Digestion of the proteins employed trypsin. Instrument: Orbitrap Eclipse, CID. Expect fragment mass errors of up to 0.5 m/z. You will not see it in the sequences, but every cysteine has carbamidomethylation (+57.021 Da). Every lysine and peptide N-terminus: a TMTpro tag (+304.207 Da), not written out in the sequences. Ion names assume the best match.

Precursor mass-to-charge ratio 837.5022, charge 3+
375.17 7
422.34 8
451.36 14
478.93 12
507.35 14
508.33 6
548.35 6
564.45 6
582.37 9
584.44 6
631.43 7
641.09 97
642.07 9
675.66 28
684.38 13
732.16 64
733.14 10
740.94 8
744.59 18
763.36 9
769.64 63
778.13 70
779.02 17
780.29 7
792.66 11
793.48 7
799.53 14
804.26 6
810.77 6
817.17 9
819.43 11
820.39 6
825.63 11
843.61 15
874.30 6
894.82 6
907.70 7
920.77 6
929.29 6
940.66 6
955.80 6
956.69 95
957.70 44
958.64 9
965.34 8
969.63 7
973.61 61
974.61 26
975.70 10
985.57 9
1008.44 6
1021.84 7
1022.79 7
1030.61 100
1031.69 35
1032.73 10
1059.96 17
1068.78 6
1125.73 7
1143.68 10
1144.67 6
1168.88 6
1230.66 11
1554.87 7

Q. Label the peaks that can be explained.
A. y3 +LSR 375.17, y7 763.36, y9 +PI 973.61, y10 +G 1030.61, y11 +L 1143.68, y12 +S 1230.66, y15 +PNL 1554.87, y15++ 778.13, y18++ +LVL 940.66, b4 744.59, b5 +V 843.61, b5++ 422.34, b6 +L 956.69, b8++ +PN 584.44, b9++ +L 641.09, b10++ +S 684.38, b11++ +L 740.94, b12++ +G 769.64, b18++ 1068.78, b20++ +LS 1168.88, b10-H2O++ 675.66, b11-H2O++ 732.16, b18-H2O++ 1059.96, b5-H2O or y16-H2O++ 825.63, b6 iso1 957.70, y9 iso1 974.61, y10 iso1 1031.69, y11 iso1 1144.67

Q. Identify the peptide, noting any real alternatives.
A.
1) VLNLVLPNLSLGPIDSSVLSR	confident, 99%

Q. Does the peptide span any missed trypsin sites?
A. Count: 0.

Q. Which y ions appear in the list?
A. y3, y7, y9, y10, y11, y12, y15 and y18.